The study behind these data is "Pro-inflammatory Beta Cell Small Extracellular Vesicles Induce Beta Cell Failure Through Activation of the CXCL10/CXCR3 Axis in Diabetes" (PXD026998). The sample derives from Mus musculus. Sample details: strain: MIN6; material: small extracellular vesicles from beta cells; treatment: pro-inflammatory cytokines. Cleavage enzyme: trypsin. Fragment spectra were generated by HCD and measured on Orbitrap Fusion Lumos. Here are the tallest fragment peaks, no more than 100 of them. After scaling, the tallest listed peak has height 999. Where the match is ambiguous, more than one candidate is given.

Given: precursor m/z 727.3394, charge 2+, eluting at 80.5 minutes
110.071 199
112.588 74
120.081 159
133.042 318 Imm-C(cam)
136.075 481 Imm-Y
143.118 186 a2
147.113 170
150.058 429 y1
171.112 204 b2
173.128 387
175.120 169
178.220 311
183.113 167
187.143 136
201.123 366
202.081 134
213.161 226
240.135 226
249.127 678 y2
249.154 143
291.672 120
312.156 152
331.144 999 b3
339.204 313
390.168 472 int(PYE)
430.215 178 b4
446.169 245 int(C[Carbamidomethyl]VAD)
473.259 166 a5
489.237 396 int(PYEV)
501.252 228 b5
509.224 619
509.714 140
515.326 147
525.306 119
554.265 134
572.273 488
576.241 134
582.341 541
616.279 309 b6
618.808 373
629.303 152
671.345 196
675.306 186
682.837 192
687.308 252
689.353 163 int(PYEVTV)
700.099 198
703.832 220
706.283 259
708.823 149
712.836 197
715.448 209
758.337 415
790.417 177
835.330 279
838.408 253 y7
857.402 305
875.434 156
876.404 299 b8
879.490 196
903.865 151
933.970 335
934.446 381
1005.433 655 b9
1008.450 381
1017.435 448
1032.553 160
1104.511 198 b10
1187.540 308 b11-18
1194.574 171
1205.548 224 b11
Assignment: GIC[Carbamidomethyl]VADPYEVTVM
Confidence: 99%
Modifications: carbamidomethylation on C3; Calculated monoisotopic mass: 1452.6629 Da; Precursor mass error: +0.9 ppm; Intensity explained: 38%; Residues whose order the peaks leave open: G1-I2, P7-Y8